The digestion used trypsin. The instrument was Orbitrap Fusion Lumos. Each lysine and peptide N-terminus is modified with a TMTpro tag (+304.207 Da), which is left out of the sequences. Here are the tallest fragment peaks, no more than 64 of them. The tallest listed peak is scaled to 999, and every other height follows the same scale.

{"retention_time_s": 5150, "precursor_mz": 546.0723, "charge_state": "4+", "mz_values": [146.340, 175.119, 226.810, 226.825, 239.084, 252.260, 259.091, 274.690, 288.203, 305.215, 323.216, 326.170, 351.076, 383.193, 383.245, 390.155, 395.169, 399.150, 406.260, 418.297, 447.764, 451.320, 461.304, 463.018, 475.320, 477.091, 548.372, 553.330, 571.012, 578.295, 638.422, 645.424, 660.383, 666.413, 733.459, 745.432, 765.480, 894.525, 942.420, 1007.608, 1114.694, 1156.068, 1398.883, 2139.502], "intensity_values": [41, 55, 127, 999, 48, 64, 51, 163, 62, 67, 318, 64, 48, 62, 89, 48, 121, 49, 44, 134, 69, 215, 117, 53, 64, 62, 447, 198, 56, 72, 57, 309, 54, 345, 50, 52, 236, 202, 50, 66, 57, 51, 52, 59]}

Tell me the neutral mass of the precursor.
2180.260 Da, obtained as 4 × (m/z − 1.00728).

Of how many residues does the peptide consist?
Residue count: 14.

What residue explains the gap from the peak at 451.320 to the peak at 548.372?
A residue mass of 97.053, that of proline (P), matches the observed gap of 97.052.

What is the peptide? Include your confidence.
TFLVEIGTEELPPK, probability 0.99

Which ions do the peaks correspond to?
ion	m/z
y_2	548.372
b_3	666.413
y_3++	323.216
y_3	645.424
b_4	765.480
y_1	451.320
b_5	894.525
b_2	553.330
y_2++	274.690
whole tag	305.215
b_6	1007.608
a_3	638.422
internal-EE	259.091
b_1	406.260

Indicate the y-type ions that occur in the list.
y1, y2 and y3.

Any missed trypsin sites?
Zero.

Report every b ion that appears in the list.
b1, b2, b3, b4, b5 and b6.

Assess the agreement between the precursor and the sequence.
+0.5 ppm, based on a calculated m/z of 546.0720.